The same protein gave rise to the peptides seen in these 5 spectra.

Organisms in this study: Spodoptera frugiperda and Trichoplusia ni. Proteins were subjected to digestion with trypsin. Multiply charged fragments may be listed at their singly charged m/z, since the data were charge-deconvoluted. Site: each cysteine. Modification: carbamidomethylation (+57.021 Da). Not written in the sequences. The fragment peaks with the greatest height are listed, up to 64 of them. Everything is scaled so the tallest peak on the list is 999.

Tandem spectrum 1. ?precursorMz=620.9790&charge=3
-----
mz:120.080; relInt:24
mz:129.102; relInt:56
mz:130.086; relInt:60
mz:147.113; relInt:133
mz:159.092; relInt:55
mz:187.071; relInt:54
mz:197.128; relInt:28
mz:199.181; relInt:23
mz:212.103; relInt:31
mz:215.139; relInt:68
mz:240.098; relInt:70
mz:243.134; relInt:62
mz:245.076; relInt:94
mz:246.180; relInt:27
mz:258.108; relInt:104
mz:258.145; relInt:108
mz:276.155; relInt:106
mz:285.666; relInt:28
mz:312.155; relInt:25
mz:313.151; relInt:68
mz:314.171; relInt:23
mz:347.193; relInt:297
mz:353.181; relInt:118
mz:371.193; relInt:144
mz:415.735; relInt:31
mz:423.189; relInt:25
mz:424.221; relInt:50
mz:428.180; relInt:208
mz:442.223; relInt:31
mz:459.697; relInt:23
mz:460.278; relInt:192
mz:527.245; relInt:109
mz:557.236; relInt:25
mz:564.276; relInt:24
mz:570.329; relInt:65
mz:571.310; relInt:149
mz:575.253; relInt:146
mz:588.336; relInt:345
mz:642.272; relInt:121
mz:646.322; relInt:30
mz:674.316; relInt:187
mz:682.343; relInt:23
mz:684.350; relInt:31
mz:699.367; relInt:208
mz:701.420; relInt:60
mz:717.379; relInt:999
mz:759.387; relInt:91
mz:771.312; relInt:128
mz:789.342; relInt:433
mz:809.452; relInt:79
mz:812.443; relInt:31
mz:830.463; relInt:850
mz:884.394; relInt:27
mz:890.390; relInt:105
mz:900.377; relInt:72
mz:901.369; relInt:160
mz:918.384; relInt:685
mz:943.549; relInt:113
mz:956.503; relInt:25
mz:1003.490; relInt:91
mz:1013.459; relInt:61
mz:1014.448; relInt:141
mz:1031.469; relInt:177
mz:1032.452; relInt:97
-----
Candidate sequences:
#1 FPNTDVDELLEQLAEK (98%)
Peak labels: 120.080 imm F; 129.102 y1-H2O; 130.086 y1-NH3; 147.113 y1; 212.103 internal PN; 215.139 internal EL-CO; 240.098 internal EQ-H2O; 243.134 internal EL; 245.076 internal DE; 258.108 internal EQ; 258.145 y2-H2O; 276.155 y2; 285.666 y5-H2O(2+); 313.151 internal PNT; 314.171 internal LAE; 347.193 y3; 353.181 internal LEQ-H2O; 371.193 internal LEQ; 415.735 y7(2+); 428.180 internal PNTD; 460.278 y4; 527.245 internal PNTDV; 557.236 b5-H2O; 570.329 y5-H2O; 571.310 y5-NH3; 588.336 y5; 642.272 internal PNTDVD; 646.322 a6; 674.316 b6; 699.367 y6-H2O; 717.379 y6; 789.342 b7; 830.463 y7; 890.390 a8; 900.377 b8-H2O; 918.384 b8; 943.549 y8; 1013.459 b9-H2O; 1014.448 b9-NH3; 1031.469 b9

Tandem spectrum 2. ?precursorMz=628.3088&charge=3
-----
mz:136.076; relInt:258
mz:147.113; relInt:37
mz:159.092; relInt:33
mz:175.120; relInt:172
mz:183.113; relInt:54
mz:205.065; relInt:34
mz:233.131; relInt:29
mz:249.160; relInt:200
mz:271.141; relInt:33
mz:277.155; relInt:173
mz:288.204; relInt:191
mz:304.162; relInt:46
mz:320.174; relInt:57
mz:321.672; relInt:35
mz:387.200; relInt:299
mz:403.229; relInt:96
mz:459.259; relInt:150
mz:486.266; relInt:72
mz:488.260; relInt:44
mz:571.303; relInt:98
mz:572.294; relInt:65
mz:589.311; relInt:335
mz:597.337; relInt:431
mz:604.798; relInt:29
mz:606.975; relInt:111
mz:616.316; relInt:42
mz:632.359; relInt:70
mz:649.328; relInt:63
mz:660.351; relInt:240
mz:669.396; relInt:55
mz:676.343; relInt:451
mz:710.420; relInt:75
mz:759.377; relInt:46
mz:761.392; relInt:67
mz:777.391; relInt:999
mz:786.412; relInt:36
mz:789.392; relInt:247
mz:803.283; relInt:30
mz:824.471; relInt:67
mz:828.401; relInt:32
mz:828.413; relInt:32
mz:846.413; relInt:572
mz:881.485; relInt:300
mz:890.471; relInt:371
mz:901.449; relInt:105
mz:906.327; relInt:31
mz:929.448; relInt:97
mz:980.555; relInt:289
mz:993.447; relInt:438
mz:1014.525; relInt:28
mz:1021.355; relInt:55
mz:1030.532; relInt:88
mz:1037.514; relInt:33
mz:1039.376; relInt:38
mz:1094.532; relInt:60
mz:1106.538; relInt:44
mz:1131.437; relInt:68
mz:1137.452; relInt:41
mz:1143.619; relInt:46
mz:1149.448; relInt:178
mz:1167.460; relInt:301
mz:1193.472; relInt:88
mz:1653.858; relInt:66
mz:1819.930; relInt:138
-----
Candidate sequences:
#1 RYPATAEGM(ox)ITSWVER (99%)
Peak labels: 136.076 imm Y; 159.092 imm W; 175.120 y1; 205.065 internal GM(ox); 304.162 y2; 320.174 b2; 321.672 b6-H2O(2+); 403.229 y3; 488.260 b4; 571.303 b5-H2O; 589.311 b5; 606.975 precursor-CH4SO(3+); 660.351 b6; 676.343 y5; 759.377 y6-H2O; 761.392 a7; 777.391 y6; 789.392 b7; 828.401 b8-H2O; 846.413 b8; 890.471 y7; 929.448 b9-CH4SO; 993.447 b9; 1030.532 y9-CH4SO; 1037.514 y8; 1094.532 y9; 1106.538 b10

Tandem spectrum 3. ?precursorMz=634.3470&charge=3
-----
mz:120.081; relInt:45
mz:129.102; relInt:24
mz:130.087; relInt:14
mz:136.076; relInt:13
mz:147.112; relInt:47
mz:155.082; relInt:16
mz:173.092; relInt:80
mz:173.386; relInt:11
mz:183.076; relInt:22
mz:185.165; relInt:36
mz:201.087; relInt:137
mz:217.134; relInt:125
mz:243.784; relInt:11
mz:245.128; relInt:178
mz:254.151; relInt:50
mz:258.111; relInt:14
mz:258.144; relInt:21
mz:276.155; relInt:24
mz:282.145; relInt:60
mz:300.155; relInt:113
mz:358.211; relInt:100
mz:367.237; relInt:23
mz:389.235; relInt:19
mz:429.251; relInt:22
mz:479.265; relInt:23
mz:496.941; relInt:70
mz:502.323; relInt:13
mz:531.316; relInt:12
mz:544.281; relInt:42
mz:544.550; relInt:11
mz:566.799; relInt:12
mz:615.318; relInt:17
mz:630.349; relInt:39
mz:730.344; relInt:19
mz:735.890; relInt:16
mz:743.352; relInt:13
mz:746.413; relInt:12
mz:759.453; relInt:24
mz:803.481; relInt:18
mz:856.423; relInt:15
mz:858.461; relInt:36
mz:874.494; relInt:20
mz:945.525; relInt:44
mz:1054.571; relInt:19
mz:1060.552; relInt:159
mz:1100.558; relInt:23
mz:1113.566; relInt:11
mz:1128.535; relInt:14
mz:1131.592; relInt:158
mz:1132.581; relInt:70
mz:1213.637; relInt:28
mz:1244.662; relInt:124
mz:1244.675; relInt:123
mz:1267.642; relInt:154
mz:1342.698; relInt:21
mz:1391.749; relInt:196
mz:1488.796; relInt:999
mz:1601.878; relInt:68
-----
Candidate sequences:
#1 EAVIPFLADADKELLEK (99%)
Peak labels: 120.081 imm F; 129.102 y1-H2O; 130.087 y1-NH3; 147.112 y1; 173.092 a2; 183.076 b2-H2O; 201.087 b2; 217.134 internal PF-CO; 245.128 internal PF; 258.111 internal ADA; 258.144 y2-H2O; 276.155 y2; 282.145 b3-H2O; 300.155 b3; 358.211 internal IPF; 389.235 y3; 429.251 internal PFLA; 502.323 y4; 544.281 internal PFLAD; 615.318 internal PFLADA; 735.890 y13-H2O(2+); 759.453 y6; 874.494 y7; 945.525 y8; 1060.552 y9; 1131.592 y10; 1244.675 y11; 1391.749 y12; 1488.796 y13; 1601.878 y14

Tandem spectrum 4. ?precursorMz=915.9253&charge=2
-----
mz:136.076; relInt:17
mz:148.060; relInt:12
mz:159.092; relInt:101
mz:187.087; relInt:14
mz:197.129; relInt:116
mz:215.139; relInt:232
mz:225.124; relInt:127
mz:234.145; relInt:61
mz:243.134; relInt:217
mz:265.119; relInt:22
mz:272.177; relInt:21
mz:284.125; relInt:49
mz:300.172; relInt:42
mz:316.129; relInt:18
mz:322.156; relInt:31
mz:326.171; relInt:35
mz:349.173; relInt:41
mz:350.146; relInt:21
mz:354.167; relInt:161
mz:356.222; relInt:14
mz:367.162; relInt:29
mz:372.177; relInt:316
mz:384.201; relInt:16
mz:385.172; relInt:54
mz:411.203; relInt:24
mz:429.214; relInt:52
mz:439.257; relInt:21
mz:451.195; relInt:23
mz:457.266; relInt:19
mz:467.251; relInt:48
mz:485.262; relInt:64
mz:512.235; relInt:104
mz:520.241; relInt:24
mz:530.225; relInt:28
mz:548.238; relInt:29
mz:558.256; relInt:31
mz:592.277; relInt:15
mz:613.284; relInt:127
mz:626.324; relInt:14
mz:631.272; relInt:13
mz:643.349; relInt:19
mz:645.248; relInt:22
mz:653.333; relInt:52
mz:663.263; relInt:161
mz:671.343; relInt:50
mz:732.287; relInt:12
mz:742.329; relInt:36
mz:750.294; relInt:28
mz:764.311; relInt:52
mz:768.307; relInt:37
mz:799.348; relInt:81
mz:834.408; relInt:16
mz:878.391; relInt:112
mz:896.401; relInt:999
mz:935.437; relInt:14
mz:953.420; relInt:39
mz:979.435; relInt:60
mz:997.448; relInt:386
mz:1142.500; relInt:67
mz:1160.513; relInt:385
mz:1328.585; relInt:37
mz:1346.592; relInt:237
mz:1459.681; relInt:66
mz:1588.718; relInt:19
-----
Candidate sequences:
#1 EIELWYTPGETYDSK (99%)
Peak labels: 136.076 imm Y; 159.092 imm W; 215.139 a2; 225.124 b2-H2O; 234.145 y2; 243.134 b2; 265.119 internal YT; 272.177 internal LW-CO; 284.125 internal PGE; 300.172 internal LW; 349.173 y3; 354.167 b3-H2O; 372.177 b3; 385.172 internal TPGE; 411.203 internal ELW-H2O; 429.214 internal ELW; 451.195 internal WYT; 457.266 a4; 467.251 b4-H2O; 485.262 b4; 512.235 y4; 548.238 internal PGETY; 592.277 internal ELWY; 613.284 y5; 643.349 a5; 653.333 b5-H2O; 663.263 internal PGETYD; 671.343 b5; 742.329 y6; 799.348 y7; 834.408 b6; 878.391 y8-H2O; 896.401 y8; 979.435 y9-H2O; 997.448 y9; 1142.500 y10-H2O; 1160.513 y10; 1328.585 y11-H2O; 1346.592 y11; 1459.681 y12; 1588.718 y13

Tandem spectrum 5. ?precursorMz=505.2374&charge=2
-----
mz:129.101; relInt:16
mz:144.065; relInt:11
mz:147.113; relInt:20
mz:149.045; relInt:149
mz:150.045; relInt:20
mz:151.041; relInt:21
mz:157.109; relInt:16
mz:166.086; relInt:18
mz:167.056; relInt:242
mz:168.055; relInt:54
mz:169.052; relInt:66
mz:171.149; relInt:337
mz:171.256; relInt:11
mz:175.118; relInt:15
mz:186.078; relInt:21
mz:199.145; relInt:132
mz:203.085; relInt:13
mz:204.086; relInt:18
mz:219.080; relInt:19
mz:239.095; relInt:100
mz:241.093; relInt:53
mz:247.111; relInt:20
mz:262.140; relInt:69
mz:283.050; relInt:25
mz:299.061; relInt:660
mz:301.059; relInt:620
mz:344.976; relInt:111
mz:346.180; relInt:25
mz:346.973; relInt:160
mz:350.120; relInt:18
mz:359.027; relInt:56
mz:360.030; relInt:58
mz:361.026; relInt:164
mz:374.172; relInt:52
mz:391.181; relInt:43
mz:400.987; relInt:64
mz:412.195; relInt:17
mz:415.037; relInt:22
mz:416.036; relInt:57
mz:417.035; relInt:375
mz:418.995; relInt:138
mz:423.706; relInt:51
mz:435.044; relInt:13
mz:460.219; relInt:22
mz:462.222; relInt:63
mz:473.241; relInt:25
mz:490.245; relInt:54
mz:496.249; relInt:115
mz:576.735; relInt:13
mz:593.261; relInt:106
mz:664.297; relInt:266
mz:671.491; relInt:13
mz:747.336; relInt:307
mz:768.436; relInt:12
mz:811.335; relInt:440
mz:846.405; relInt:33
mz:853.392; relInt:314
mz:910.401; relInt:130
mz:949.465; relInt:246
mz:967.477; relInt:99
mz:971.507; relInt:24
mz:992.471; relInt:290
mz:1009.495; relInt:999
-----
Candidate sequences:
#1 VVM(ox)AMAEDK (99%)
Peak labels: 129.101 y1-H2O; 147.113 y1; 171.149 a2; 199.145 b2; 262.140 y2; 346.180 b3; 350.120 internal M(ox)AM; 391.181 y3; 462.222 y4; 473.241 precursor-CH4SO(2+); 593.261 y5; 664.297 y6; 747.336 y7-CH4SO; 811.335 y7; 846.405 y8-CH4SO; 910.401 y8

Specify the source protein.
Dipeptidyl peptidase 3 (LOC113495042, A0A7E5VMK3, Trichoplusia ni).

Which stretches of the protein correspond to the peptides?
VVMAMAEDK (42-50), EAVIPFLADADKELLEK (461-477), EIELWYTPGETYDSK (524-538), RYPATAEGMITSWVER (726-741), FPNTDVDELLEQLAEK (742-757).

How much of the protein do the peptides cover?
73 of 771 residues (9%).